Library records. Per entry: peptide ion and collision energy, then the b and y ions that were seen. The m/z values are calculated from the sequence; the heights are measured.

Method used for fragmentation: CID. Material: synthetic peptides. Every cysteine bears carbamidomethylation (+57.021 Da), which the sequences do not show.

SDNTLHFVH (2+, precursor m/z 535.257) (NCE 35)
156.077:20 <y1+>
203.066:4 <b2+>
255.145:14 <y2+>
270.140:10 <y4++>
317.109:4 <b3+>
326.682:3 <y5++>
377.206:4 <y6++>
402.214:39 <y3+>
408.188:2 <b7++>
418.157:16 <b4+>
434.227:100 <y7++>
457.722:8 <b8++>
491.741:18 <y8++>
539.273:6 <y4+>
652.357:40 <y5+>
668.300:41 <b6+>
753.404:22 <y6+>
815.368:16 <b7+>
867.447:9 <y7+>
914.437:76 <b8+>

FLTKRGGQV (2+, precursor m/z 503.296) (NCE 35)
246.145:3 <y2+>
261.160:29 <b2+>
323.705:12 <b5++>
362.207:9 <b3+>
373.219:96 <y7++>
380.727:4 <b7++>
429.761:42 <y8++>
444.756:31 <b8++>
516.289:18 <y5+>
644.384:22 <y6+>
646.404:10 <b5+>
703.425:1 <b6+>
745.432:100 <y7+>
760.446:6 <b7+>
858.516:4 <y8+>
888.505:1 <b8+>

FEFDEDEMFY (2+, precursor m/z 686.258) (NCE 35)
277.118:4 <b2+>
329.150:12 <y2+>
424.187:8 <b3+>
460.190:5 <y3+>
539.214:6 <b4+>
589.233:6 <y4+>
668.256:100 <b5+>
704.260:8 <y5+>
783.283:7 <b6+>
833.302:3 <y6+>
912.326:8 <b7+>
948.329:5 <y7+>
1043.366:19 <b8+>
1190.435:34 <b9+>

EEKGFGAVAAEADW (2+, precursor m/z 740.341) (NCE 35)
259.092:2 <b2+>
320.124:23 <y2+>
387.187:12 <b3+>
391.161:13 <y3+>
444.209:6 <b4+>
445.224:3 <b9++>
480.743:7 <b10++>
520.204:23 <y4+>
545.264:5 <b11++>
580.783:4 <b12++>
591.241:100 <y5+>
611.299:2 <y12++>
638.296:43 <b13++>
648.299:4 <b6+>
662.278:59 <y6+>
719.336:11 <b7+>
761.346:23 <y7+>
818.404:29 <b8+>
832.384:6 <y8+>
889.405:34 <y9+>
960.479:26 <b10+>
1036.473:4 <y10+>
1089.521:26 <b11+>
1093.495:9 <y11+>
1160.558:23 <b12+>
1221.590:5 <y12+>
1275.585:19 <b13+>

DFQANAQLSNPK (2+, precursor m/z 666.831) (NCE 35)
244.166:56 <y2+>
263.103:8 <b2+>
343.695:2 <y6++>
358.208:92 <y3+>
391.161:21 <b3+>
436.235:2 <y8++>
445.241:67 <y4+>
462.198:36 <b4+>
535.783:56 <y10++>
558.325:47 <y5+>
576.241:19 <b5+>
609.317:15 <y11++>
647.278:42 <b6+>
686.383:51 <y6+>
757.420:46 <y7+>
775.337:18 <b7+>
871.463:100 <y8+>
888.421:35 <b8+>
942.500:76 <y9+>
975.453:94 <b9+>
1070.559:9 <y10+>
1089.496:66 <b10+>
1186.549:29 <b11+>

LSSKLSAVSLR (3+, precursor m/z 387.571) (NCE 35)
175.119:7 <y1+>
188.121:2 <y3++>
201.123:14 <b2+>
237.655:7 <y4++>
273.174:3 <y5++>
288.155:6 <b3+>
308.687:3 <b6++>
316.690:2 <y6++>
344.205:11 <b7++>
373.232:3 <y7++>
375.235:100 <y3+>
393.740:3 <b8++>
416.250:3 <b4+>
437.256:4 <b9++>
474.303:13 <y4+>
480.795:66 <y9++>
524.311:67 <y10++>
529.334:25 <b5+>
545.341:4 <y5+>
616.366:2 <b6+>
632.373:2 <y6+>
687.404:11 <b7+>
745.457:2 <y7+>
786.472:1 <b8+>

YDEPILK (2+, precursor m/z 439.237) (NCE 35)
147.113:14 <y1+>
235.670:4 <y4++>
260.197:10 <y2+>
279.098:51 <b2+>
357.705:3 <y6++>
373.281:4 <y3+>
408.140:25 <b3+>
470.334:32 <y4+>
505.193:3 <b4+>
599.376:100 <y5+>
618.277:12 <b5+>
714.403:51 <y6+>
731.361:29 <b6+>

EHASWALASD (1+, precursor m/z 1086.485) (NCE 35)
425.178:1 <b4+>
611.257:7 <b5+>
662.314:3 <y6+>
682.294:20 <b6+>
749.346:8 <y7+>
795.378:53 <b7+>
820.384:5 <y8+>
866.416:100 <b8+>
953.448:56 <b9+>
957.442:8 <y9+>